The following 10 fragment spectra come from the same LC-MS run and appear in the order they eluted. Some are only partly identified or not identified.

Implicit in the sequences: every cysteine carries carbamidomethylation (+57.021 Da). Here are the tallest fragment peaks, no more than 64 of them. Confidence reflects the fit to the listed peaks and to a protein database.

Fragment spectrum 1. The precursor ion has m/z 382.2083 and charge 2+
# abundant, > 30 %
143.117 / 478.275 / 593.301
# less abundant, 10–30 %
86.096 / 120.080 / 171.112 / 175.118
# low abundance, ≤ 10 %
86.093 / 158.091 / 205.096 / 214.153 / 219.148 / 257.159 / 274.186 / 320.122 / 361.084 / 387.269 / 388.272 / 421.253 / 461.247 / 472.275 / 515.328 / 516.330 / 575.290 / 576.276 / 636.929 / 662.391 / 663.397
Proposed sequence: GLDGFVR
Estimated confidence: 0.99
Peak labels:
a2 143.117
y5 593.301
y4 478.275
imm. L/I 86.096
y1 175.118
b2 171.112
imm. F 120.080
y2-NH3 257.159
int DGF 320.122
y2 274.186
y5-H2O 575.290
y3 421.253
y1-NH3 158.091
y5-NH3 576.276
y4-NH3 461.247
int GF 205.096

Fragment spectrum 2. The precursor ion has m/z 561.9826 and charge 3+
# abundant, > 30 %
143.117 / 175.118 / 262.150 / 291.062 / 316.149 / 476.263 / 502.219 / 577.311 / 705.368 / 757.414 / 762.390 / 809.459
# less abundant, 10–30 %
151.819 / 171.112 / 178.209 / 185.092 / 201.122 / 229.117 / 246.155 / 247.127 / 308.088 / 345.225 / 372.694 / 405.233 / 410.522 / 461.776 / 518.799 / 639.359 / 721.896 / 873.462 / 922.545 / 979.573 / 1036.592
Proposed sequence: GLAVRPSAGLGGATMVAR
Estimated confidence: 0.99
Peak labels:
b9 809.459
y16^2+ 757.414
y8 762.390
y7 705.368
a2 143.117
y5 577.311
y4 476.263
y1 175.118
b10 922.545
y15^2+ 721.896
b12^2+ 518.799
y3 345.225
b12 1036.592
b11 979.573
b9^2+ 405.233
b2 171.112
y8-H2O^2+ 372.694
b10^2+ 461.776
y2 246.155
int PS 185.092

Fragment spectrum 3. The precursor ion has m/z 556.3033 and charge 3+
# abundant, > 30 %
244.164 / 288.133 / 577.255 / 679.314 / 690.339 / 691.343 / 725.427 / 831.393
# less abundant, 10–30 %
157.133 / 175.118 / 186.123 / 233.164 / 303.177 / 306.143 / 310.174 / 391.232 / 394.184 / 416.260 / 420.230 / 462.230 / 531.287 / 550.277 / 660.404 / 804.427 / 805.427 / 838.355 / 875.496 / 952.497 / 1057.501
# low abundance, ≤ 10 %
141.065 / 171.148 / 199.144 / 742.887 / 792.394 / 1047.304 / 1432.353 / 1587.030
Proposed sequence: AGHQVGEISQGVLFPK
Estimated confidence: 0.90
Peak labels:
b7 679.314
y2 244.164
y6 660.404
y8 875.496
b6 550.277
y3 391.232
b4 394.184
b8 792.394

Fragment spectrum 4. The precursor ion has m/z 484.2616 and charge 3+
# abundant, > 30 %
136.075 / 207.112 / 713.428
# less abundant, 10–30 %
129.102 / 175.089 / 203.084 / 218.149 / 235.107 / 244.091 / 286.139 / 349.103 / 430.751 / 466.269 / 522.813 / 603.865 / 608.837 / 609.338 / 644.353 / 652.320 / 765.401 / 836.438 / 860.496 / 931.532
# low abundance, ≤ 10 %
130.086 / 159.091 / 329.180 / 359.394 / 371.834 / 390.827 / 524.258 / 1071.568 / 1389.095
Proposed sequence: YAGDLAFPRLEAK
Estimated confidence: 0.99
Peak labels:
imm. Y 136.075
a2 207.112
y6 713.428
y8 931.532
y7 860.496
y2 218.149
y11^2+ M+1 609.338
y9^2+ 522.813
b2 235.107
y11^2+ 608.837
y12^2+ 644.353
y1-H2O 129.102
int GDL 286.139
int AGD 244.091
y8^2+ 466.269
y7^2+ 430.751
y3-H2O 329.180
y1-NH3 130.086

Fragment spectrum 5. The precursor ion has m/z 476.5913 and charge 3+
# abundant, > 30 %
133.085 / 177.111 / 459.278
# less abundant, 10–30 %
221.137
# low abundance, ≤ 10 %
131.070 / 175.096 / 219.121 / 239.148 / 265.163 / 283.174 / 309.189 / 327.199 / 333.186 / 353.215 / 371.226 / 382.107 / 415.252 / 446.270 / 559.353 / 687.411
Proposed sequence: DALNQAQQIISAR
Estimated confidence: 0.90
Peak labels:
y4 446.270
y5 559.353
y3 333.186
y6 687.411

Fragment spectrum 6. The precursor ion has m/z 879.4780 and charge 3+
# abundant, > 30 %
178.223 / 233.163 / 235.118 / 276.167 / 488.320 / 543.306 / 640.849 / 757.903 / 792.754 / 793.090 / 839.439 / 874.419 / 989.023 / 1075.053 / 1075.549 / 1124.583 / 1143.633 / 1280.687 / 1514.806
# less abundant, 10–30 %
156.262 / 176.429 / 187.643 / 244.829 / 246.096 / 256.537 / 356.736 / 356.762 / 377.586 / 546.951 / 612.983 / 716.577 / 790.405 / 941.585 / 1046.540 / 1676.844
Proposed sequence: IFKVGDTVVYPHHGAALIEAIETR
Estimated confidence: 0.90
Peak labels:
y11 1143.633
y20^2+ M+1 1075.549
y21^2+ 1124.583
y22^3+ M+1 793.090
y2 276.167
b4 488.320
y20^2+ 1075.053
y14^2+ 757.903
y12 1280.687
y18^2+ 989.023
y14 1514.806
a2 233.163
y22^3+ 792.754
y12^2+ 640.849
y15^2+ 839.439
int PH 235.118
y19^2+ 1046.540

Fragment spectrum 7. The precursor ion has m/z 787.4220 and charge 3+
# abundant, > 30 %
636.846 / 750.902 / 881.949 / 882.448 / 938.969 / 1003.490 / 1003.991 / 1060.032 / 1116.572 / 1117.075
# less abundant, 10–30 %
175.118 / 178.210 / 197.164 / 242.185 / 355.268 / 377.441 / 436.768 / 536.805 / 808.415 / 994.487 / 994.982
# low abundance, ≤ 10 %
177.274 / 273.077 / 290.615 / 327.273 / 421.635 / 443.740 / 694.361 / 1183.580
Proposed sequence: KLIENFDIDAEAESLREVIR
Estimated confidence: 0.99
Peak labels:
y18^2+ 1060.032
y17^2+ M+1 1003.991
y16^2+ 938.969
y17^2+ 1003.490
y19^2+ M+1 1117.075
y11^2+ 636.846
y13^2+ 750.902
y15^2+ M+1 882.448
y19^2+ 1116.572
y15^2+ 881.949
y14^2+ 808.415
y17-NH3^2+ 994.982
y1 175.118
y9^2+ 536.805
b3 355.268
y7^2+ 436.768
y17-H2O^2+ 994.487
b2 242.185
y12^2+ 694.361
a3 327.273

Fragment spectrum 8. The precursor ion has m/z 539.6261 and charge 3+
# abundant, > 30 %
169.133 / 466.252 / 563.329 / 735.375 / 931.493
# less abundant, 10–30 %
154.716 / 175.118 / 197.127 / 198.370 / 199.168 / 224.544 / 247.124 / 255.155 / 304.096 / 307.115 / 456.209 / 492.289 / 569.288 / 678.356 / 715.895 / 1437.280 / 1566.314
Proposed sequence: TGEVLSVPVGDAFLGR
Estimated confidence: 0.90
Peak labels:
y7 735.375
y9^2+ 466.252
int VP-CO 169.133
y9 931.493
y5 563.329
y6 678.356
y4 492.289
b6-H2O 569.288
int VP 197.127
y1 175.118

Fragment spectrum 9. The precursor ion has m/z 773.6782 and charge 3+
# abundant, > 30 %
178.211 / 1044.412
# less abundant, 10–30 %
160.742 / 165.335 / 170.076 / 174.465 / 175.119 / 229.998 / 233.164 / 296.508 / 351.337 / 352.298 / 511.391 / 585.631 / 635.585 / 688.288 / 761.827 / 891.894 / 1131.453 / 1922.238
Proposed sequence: SSYAQFLFLMSGADHDQMDR
Estimated confidence: 0.90
Peak labels:
y9 1044.412
y13^2+ 761.827
y12^2+ 688.288
y15^2+ 891.894
y10 1131.453
y1 175.119

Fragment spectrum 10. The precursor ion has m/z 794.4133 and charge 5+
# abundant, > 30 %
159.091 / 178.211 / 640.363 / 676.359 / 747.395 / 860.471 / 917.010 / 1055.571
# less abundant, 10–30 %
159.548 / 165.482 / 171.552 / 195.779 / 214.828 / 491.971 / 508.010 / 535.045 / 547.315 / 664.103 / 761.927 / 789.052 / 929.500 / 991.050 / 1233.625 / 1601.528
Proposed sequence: VRLTELRPPTDLEAQLFENGWKPGDAWTAETTLGR
Estimated confidence: 0.60
Peak labels:
b15^2+ 860.471
b16^2+ 917.010
y6 676.359
y7 747.395
imm. W 159.091
b21^2+ 1233.625
y5 547.315

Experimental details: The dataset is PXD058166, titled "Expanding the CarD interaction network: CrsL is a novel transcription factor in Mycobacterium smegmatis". Origin (species): Mycolicibacterium smegmatis. Experimental condition: material: cells; genotype: CarD-FLAG; treatment: anhydrotetracycline induction; dose: 1 ng/mL anhydrotetracycline; time: stationary phase (24 h); medium: Middlebrook 7H9 with 0.2% glycerol and 0.05% Tween 80; extract: anti-FLAG immunoprecipitation eluate. Proteolytic enzyme: trypsin. Run on Orbitrap Fusion Lumos, fragmented with HCD.